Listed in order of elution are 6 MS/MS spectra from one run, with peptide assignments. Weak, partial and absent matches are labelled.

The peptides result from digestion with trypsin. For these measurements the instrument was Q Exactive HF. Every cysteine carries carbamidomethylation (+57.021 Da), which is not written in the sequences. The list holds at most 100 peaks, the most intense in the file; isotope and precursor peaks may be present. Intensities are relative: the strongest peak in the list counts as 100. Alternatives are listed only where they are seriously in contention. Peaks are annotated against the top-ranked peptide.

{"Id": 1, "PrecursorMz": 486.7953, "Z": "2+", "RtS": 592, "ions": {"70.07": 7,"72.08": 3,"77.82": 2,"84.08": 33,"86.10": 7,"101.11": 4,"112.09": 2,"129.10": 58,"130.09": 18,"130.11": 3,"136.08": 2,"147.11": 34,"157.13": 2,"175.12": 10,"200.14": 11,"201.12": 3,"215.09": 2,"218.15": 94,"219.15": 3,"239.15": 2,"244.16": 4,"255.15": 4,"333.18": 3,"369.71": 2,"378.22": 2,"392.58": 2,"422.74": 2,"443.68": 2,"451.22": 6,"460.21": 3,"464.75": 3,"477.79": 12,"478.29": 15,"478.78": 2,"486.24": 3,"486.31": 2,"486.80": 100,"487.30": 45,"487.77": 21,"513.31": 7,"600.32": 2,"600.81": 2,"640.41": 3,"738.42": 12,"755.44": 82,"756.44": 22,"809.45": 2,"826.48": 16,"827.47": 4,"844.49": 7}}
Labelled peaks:
- 84.08: imm(K-17)
- 86.10: imm(L/I)
- 101.11: a1
- 112.09: imm(R-17)
- 129.10: y1-18
- 130.09: y1-17
- 130.11: y1-18 M+1
- 147.11: y1
- 200.14: y2-18
- 201.12: y2-17
- 218.15: y2
- 219.15: y2 M+1
- 333.18: y3
- 369.71: b6-17^2+
- 378.22: b6^2+
- 477.79: prec-18^2+
- 478.29: prec-17^2+
- 486.80: prec^2+
- 487.30: prec^2+ M+1
- 640.41: b5
- 738.42: b6-17
- 755.44: b6
- 756.44: b6 M+1
- 809.45: b7-17
- 826.48: b7
- 844.49: y7
ID: KLRIEDAK
Confidence in the match: 70%
Not ruled out: another sequence or form (prob. 30%)

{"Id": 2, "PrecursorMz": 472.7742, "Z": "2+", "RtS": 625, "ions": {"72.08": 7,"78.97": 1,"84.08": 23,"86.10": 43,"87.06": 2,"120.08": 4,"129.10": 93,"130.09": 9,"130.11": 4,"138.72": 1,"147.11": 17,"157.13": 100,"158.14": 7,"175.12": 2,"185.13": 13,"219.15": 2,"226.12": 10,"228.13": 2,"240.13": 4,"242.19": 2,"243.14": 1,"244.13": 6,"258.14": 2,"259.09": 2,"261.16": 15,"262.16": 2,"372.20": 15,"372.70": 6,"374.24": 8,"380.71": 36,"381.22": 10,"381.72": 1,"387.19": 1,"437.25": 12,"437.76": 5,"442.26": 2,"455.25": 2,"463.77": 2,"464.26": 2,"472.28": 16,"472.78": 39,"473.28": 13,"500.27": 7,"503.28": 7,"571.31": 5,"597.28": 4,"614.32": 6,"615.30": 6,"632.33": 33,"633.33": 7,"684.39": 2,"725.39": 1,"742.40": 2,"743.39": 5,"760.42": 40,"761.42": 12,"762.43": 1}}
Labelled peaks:
- 84.08: imm(K-17)
- 86.10: imm(L/I)
- 87.06: imm(N)
- 129.10: y1-18
- 130.09: y1-17
- 130.11: y1-18 M+1
- 147.11: y1
- 240.13: b2-18
- 243.14: y4-18^2+
- 244.13: y2-17
- 258.14: b2
- 261.16: y2
- 262.16: y2 M+1
- 374.24: y3
- 442.26: b4
- 463.77: prec-18^2+
- 464.26: prec-17^2+
- 472.78: prec^2+
- 473.28: prec^2+ M+1
- 503.28: y4
- 571.31: b5
- 684.39: b6
ID: KEIAELNK
Confidence in the match: 85%
Not ruled out: ALKEQLDK (prob. 10%)

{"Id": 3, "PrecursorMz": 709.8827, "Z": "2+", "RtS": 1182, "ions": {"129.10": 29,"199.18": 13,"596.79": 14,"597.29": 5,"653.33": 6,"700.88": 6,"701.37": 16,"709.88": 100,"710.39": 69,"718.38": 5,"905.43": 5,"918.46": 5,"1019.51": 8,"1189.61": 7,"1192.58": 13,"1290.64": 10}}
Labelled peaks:
- 700.88: prec-18^2+
- 709.88: prec^2+
- 710.39: prec^2+ M+1
- 718.38: y7
- 918.46: y9
- 1019.51: y10
- 1189.61: y12
ID: KTGLTEAVQTGTGR
Confidence in the match: 90%

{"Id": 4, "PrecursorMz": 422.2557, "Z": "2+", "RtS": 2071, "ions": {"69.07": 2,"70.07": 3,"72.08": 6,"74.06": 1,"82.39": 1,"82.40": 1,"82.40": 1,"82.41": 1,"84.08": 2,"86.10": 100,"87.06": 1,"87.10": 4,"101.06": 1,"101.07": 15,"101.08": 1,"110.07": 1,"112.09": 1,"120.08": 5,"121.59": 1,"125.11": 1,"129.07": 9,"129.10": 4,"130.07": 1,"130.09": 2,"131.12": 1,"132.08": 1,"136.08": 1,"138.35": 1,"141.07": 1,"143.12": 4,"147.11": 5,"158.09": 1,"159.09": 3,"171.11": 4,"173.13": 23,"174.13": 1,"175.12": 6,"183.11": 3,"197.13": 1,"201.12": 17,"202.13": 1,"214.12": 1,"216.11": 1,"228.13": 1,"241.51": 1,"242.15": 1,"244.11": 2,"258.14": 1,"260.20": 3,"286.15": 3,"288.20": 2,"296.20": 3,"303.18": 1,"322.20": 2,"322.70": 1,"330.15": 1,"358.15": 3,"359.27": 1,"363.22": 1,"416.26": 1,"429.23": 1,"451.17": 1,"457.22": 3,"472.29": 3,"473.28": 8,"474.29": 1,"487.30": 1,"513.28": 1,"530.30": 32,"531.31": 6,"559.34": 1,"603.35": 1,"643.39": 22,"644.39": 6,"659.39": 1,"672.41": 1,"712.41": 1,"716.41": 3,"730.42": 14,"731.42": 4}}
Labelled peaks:
- 86.10: imm(L/I)
- 87.10: imm(L/I) M+1
- 101.07: imm(Q)
- 112.09: imm(R-17)
- 143.12: internal-LG-28
- 158.09: y1-17
- 171.11: internal-LG
- 173.13: a2
- 174.13: a2 M+1
- 175.12: y1
- 183.11: b2-18
- 201.12: b2
- 202.13: b2 M+1
- 228.13: internal-LGG
- 242.15: internal-LQ
- 258.14: internal-SLG
- 286.15: y2-17
- 296.20: b3-18
- 303.18: y2
- 322.20: y6^2+
- 416.26: y3
- 473.28: y4
- 474.29: y4 M+1
- 513.28: y5-17
- 530.30: y5
- 531.31: y5 M+1
- 643.39: y6
- 644.39: y6 M+1
- 712.41: y7-18
- 730.42: y7
- 731.42: y7 M+1
ID: ISLGGLQR
Confidence in the match: 90%

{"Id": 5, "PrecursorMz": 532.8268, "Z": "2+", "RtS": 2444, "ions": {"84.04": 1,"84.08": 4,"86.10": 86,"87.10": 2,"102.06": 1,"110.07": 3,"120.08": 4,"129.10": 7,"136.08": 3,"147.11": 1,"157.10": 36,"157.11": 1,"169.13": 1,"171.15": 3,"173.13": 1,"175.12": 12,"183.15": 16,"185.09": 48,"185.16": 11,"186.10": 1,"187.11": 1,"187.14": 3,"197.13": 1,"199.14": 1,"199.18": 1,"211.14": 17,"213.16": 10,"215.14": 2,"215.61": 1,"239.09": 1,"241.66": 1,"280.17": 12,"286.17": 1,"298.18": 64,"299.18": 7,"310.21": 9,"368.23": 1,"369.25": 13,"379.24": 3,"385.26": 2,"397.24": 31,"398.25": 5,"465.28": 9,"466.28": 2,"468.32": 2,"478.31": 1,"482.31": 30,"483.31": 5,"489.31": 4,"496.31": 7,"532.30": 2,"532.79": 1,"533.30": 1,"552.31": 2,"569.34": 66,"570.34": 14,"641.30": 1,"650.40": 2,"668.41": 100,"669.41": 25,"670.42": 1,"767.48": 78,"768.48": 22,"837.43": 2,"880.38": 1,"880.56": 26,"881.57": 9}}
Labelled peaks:
- 86.10: imm(L/I)
- 87.10: imm(L/I) M+1
- 157.10: a2
- 169.13: internal-PV-28
- 175.12: y1
- 183.15: internal-PI-28
- 185.09: b2
- 186.10: b2 M+1
- 197.13: internal-PV
- 211.14: internal-PI
- 280.17: b3-18
- 298.18: b3
- 299.18: b3 M+1
- 397.24: internal-LSPV
- 398.25: internal-LSPV M+1
- 489.31: y9^2+
- 767.48: y7
- 768.48: y7 M+1
- 880.56: y8
- 881.57: y8 M+1
ID: SPILSPVPVR
Confidence in the match: 30%
Not ruled out: another sequence or form (prob. 70%)

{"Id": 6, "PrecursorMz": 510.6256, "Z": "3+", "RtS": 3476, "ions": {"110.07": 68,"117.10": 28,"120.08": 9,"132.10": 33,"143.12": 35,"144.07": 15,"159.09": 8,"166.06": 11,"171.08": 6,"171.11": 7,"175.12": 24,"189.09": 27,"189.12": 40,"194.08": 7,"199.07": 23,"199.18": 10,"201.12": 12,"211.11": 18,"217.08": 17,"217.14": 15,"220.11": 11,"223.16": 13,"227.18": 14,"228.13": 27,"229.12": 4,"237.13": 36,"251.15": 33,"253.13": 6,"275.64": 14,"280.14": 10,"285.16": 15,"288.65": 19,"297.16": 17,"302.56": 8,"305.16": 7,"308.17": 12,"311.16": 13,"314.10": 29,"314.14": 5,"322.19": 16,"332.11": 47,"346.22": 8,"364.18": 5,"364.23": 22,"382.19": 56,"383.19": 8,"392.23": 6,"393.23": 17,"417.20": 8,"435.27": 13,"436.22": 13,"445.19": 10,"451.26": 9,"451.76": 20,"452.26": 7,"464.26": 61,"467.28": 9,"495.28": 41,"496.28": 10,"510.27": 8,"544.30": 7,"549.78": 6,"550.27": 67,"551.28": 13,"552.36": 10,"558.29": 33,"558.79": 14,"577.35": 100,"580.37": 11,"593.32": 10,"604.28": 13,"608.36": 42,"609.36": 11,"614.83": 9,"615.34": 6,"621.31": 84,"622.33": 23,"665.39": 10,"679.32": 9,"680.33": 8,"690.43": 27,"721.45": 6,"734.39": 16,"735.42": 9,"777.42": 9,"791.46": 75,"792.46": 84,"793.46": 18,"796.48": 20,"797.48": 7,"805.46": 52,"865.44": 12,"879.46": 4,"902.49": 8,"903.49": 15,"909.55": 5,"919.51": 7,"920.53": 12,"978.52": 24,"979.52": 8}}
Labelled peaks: -
ID: none found
Some peaks fit a peptide that may have been co-isolated: DTDILAAFR, charge 2, m/z 511.27; its peaks: y1 175.12, b2 217.08, y2 322.19, b3 332.11, y3 393.23, b4 445.19, y4 464.26, y5 577.35, y6 690.43, y7 805.46